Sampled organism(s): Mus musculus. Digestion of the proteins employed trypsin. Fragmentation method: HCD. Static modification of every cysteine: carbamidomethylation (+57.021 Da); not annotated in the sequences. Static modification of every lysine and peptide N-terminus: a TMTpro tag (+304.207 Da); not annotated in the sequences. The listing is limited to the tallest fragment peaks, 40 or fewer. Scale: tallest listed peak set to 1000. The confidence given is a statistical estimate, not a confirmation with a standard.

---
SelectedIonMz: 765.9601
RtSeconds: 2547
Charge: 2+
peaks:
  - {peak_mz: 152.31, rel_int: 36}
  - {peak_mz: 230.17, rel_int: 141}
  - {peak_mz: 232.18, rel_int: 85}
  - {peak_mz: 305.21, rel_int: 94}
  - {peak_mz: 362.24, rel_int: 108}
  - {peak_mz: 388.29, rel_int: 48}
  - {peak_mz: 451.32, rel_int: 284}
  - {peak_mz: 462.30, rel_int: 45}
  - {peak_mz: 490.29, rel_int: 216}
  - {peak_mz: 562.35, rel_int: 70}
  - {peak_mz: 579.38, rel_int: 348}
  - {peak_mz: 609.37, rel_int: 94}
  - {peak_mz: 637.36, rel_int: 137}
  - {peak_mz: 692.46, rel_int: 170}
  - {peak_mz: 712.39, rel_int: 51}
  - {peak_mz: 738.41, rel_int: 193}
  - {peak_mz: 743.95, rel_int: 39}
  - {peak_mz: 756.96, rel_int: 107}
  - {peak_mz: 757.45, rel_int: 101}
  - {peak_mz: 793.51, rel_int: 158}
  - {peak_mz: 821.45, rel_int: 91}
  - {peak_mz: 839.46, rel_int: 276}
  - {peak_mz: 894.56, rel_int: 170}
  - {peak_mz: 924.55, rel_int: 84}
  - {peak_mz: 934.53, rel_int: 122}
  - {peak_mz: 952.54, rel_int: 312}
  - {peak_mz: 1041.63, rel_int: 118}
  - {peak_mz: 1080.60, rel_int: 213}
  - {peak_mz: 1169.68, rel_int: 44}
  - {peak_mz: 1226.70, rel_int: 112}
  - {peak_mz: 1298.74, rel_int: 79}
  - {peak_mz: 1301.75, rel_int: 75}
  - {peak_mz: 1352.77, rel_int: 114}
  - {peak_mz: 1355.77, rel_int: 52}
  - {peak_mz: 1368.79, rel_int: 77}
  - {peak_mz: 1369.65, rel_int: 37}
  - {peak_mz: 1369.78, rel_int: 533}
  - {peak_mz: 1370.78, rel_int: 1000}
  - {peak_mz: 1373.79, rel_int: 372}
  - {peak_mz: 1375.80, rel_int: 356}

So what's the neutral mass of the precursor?
1529.906 Da, from (m/z − 1.00728) × 2.

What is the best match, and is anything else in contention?
GQFTTIQK (secure)

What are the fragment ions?
305.21 -> cleaved tag; 362.24 -> b1; 451.32 -> y1; 462.30 -> a2; 490.29 -> b2; 562.35 -> y2-NH3; 579.38 -> y2; 609.37 -> a3; 637.36 -> b3; 692.46 -> y3; 738.41 -> b4; 756.96 -> parent-H2O 2+; 757.45 -> parent-NH3 2+; 793.51 -> y4; 821.45 -> b5-H2O; 839.46 -> b5; 894.56 -> y5; 924.55 -> a6; 934.53 -> b6-H2O; 952.54 -> b6; 1041.63 -> y6; 1080.60 -> b7; 1169.68 -> y7

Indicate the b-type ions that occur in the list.
b1, b2, b3, b4, b5, b6 and b7.

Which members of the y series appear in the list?
y1, y2, y3, y4, y5, y6 and y7.

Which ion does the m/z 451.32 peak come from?
What appears at m/z 451.32 is y1, namely the last residue (K), charge 1+.